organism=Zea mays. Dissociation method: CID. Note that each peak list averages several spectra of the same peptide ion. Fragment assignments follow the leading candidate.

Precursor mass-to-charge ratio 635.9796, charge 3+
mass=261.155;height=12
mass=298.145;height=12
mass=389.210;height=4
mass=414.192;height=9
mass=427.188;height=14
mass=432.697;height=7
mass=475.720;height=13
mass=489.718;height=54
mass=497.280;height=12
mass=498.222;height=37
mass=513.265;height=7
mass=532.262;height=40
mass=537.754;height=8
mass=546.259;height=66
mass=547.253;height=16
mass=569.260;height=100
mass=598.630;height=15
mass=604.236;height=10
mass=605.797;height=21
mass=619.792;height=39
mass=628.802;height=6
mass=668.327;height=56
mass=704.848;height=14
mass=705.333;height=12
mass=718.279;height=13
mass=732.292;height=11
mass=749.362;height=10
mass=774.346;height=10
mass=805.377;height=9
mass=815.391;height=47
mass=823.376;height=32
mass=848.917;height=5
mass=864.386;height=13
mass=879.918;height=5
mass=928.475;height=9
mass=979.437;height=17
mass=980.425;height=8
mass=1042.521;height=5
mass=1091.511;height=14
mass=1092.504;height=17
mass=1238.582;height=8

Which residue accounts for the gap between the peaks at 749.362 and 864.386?
The separation is 115.024, consistent with aspartate (D) at residue mass 115.027.

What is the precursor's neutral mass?
Applying (m/z − 1.00728) × 3 yields 1904.917 Da.

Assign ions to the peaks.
{"261.155": "b2+", "298.145": "y3+", "389.210": "int. FVAA", "427.188": "y4+", "432.697": "b7++", "489.718": "b8++", "497.280": "b4+", "498.222": "y5+", "546.259": "b9++", "569.260": "y6+", "619.792": "b10++", "668.327": "y7+", "704.848": "b12++", "749.362": "b6+", "815.391": "y8+", "823.376": "y15++", "864.386": "b7+", "879.918": "y16++", "928.475": "y9+", "1042.521": "y10+", "1091.511": "b9+", "1092.504": "b9+ isotope", "1238.582": "b10+"}

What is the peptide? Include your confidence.
1. FIVHDHDNLFVAAEAAH - 99%

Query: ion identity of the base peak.
m/z 569.260 corresponds to y6+, i.e. the last 6 residues (AAEAAH), charge 1+.

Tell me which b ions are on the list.
b2, b4, b6, b7, b8, b9, b10 and b12.

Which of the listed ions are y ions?
y3, y4, y5, y6, y7, y8, y9, y10, y15 and y16.